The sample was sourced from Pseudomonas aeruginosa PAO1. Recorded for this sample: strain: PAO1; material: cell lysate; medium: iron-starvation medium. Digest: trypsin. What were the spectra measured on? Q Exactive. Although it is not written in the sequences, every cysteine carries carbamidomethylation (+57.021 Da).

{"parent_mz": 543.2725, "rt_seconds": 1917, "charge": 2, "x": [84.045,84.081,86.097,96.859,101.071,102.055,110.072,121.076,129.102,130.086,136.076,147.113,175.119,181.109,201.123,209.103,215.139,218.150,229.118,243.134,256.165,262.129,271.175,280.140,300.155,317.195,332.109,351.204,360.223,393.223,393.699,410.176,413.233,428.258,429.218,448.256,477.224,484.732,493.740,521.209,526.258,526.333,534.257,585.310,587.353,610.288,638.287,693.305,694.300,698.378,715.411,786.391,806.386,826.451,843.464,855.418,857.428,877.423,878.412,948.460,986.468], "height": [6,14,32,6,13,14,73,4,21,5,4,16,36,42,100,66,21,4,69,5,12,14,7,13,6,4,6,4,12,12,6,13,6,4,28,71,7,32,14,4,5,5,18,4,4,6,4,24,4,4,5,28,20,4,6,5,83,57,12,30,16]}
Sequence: VEASNHPGFK
Chance of being right: 99%
PTMs: none | Formula: C48H72N14O15 | Monoisotopic mass: 1084.5302 Da | Matched intensity: 54% | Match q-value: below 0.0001 | Source protein: Enoyl reductase (ER) domain-containing protein (PA2197, Q9I1S0) | Residues: 82-91 | Species: Pseudomonas aeruginosa | Precursor neutral mass: 1084.530 Da
What each peak is: 147.113 = y1; 351.204 = y3; 448.256 = y4; 585.310 = y5; 786.391 = y7; 393.699 = y7++; 857.428 = y8; 429.218 = y8++; 986.468 = y9; 493.740 = y9++; 229.118 = b2; 300.155 = b3; 638.287 = b6; 129.102 = y1-H2O; 130.086 = y1-NH3; 484.732 = y9-H2O++; 201.123 = a2; 410.176 = internal ASNH; 84.045 = imm. E-H2O; 84.081 = imm. K-NH3; 102.055 = imm. E; 110.072 = imm. H